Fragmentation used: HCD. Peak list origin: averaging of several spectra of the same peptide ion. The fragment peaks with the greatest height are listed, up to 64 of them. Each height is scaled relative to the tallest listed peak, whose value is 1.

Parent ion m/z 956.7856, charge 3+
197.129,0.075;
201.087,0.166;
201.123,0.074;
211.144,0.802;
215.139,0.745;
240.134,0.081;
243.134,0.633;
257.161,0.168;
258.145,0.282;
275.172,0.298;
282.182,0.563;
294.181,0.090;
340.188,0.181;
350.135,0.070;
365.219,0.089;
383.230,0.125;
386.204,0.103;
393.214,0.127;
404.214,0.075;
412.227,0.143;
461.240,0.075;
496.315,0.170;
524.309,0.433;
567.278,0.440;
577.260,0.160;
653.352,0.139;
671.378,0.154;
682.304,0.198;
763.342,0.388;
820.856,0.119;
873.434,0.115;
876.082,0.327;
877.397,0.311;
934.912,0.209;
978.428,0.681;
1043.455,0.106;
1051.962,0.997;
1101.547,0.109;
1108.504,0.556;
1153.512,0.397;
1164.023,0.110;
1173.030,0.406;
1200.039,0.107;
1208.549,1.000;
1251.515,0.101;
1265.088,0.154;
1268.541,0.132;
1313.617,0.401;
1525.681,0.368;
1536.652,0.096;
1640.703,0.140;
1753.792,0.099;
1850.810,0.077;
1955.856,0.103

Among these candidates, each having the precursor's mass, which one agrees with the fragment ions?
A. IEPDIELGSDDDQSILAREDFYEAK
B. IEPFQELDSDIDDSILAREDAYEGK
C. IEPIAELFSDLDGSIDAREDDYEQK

C
Matched b and y ion counts: 4 for A, 7 for B and 26 for C.

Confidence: 99%
Matched peaks:
- internal AE, 201.087
- internal SI, 201.123
- internal PI, 211.144
- a2, 215.139
- b2, 243.134
- y2-H2O, 257.161
- y2-NH3, 258.145
- y2, 275.172
- internal PIA, 282.182
- b3, 340.188
- internal FSD, 350.135
- y3-H2O, 386.204
- y3, 404.214
- internal AELF, 461.240
- a5, 496.315
- b5, 524.309
- y4, 567.278
- y9²⁺, 577.260
- b6, 653.352
- internal PIAELF, 671.378
- y5, 682.304
- y13²⁺, 763.342
- y14²⁺, 820.856
- y23³⁺, 876.082
- y15²⁺, 877.397
- y16²⁺, 934.912
- y17²⁺, 978.428
- y18-NH3²⁺, 1043.455
- y18²⁺, 1051.962
- y19²⁺, 1108.504
- y9, 1153.512
- y20-H2O²⁺, 1164.023
- y20²⁺, 1173.030
- y21-NH3²⁺, 1200.039
- y21²⁺, 1208.549
- y10-NH3, 1251.515
- y22²⁺, 1265.088
- y10, 1268.541
- y23²⁺, 1313.617
- y13, 1525.681
- y14, 1640.703
- y15, 1753.792
- y16-H2O, 1850.810
- y17, 1955.856